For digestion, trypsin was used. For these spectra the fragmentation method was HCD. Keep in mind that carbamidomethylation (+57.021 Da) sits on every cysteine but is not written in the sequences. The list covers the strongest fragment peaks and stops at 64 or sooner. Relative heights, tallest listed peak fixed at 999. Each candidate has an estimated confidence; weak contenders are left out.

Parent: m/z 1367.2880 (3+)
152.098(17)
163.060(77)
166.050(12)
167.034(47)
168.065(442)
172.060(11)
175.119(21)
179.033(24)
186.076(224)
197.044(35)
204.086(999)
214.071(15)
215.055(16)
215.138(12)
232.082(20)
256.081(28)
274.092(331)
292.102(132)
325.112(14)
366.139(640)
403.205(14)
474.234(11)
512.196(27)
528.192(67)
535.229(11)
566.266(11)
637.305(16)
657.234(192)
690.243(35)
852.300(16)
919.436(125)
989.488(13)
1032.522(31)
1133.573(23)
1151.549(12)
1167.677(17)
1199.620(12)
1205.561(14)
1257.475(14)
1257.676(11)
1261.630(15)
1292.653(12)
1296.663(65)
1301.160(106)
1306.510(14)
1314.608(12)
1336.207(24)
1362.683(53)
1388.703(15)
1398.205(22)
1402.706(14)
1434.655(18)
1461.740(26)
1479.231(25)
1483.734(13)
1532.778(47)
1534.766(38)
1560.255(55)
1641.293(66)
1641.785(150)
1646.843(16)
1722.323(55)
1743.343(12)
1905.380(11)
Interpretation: VNLTTNTIAVTQTLPNAAYNNR with an N-glycan of about 1711 Da, composition not settled (0.90)
What each peak is: 175.119 [y1+]; 403.205 [y3+]; 566.266 [y4+]; 637.305 [y5+]; 919.436 [y8+]; 1032.522 [y9+]; 1133.573 [y10+]; 1261.630 [y11+]; 1362.683 [y12+]; 1461.740 [y13+]; 1532.778 [y14+]; 168.065 [HexNAc-2H2O oxonium]; 186.076 [HexNAc-H2O oxonium]; 204.086 [HexNAc oxonium]; 274.092 [NeuAc-H2O oxonium]; 292.102 [NeuAc oxonium]; 366.139 [HexHexNAc oxonium]; 528.192 [Hex2HexNAc oxonium]; 657.234 [HexHexNAcNeuAc oxonium]; 1296.663 [Y1++]; 1398.205 [Y2++]; 1479.231 [Y3++]; 1560.255 [Y4++]; 1641.293 [Y5++]; 215.138 [LT internal]; 1641.785 [Y5++ 13C]